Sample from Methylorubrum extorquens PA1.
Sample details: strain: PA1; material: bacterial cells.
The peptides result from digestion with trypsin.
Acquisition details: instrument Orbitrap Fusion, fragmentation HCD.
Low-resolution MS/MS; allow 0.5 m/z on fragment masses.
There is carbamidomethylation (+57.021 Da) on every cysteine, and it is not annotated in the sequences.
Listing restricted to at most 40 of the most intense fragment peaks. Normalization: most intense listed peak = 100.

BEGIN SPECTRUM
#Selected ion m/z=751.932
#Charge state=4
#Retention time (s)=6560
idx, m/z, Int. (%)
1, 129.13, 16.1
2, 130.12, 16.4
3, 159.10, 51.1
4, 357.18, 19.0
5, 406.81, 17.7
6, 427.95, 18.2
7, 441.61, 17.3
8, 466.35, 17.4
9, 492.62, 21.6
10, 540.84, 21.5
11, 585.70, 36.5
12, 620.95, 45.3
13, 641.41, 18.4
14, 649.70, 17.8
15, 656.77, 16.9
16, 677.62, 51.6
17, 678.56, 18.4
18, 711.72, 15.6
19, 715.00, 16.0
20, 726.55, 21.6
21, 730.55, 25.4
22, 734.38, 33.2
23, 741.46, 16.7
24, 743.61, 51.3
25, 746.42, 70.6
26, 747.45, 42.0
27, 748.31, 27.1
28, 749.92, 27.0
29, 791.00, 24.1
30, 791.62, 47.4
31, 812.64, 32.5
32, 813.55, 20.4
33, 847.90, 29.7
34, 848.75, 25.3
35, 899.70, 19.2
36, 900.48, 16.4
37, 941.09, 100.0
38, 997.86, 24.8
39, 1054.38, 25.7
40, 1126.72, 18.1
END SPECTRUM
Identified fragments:
y13 2+: 677.62
imm(W): 159.10
y12 2+: 620.95
y11 2+: 585.70
y14 2+: 734.38
y7: 812.64
y16 2+: 847.90
y9: 997.86
y15 2+: 791.00
y7 iso1: 813.55
b8: 899.70
b11 2+: 656.77
Call: EKDGLWAVLLWLNILAATGKPAQELVR
Est. probability: 90%
Modifications: none | Chemical formula: C140H226N36O37 | Calculated monoisotopic mass: 3003.6910 Da | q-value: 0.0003 | Protein: phosphoglucomutase (alpha-D-glucose-1,6-bisphosphate-dependent) (pgm, A0A2N9AQ57) | Location: 375-401 | Organism: Methylorubrum extorquens | Order taken from the database: E1-V8, L9-W11, A17-T18, G19-K20, P21-R27